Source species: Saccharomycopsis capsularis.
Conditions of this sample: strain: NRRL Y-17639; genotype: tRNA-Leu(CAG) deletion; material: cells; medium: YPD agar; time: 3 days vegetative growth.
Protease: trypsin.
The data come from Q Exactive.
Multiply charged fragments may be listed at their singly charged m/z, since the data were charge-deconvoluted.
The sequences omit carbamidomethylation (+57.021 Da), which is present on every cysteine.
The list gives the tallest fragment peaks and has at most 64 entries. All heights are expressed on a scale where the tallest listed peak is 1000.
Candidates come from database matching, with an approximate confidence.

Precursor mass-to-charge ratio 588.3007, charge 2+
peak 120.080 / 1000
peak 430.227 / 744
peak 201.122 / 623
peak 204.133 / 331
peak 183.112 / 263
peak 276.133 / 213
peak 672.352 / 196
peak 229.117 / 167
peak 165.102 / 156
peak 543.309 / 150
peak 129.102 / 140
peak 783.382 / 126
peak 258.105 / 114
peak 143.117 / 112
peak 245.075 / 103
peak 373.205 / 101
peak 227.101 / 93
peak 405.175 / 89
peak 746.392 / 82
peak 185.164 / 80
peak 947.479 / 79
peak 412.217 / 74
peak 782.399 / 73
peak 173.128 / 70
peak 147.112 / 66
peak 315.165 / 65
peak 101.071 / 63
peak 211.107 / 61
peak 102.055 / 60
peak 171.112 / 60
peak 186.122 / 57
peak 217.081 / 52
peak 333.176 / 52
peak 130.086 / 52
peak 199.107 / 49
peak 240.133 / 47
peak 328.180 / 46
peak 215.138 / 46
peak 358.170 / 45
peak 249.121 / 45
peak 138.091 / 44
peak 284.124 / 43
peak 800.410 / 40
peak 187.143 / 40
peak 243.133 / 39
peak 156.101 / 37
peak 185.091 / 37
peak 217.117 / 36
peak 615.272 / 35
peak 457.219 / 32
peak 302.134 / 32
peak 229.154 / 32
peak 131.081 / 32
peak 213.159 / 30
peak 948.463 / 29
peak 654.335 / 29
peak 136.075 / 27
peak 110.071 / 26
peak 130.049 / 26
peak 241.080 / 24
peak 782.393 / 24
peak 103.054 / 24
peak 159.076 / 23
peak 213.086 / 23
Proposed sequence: unassigned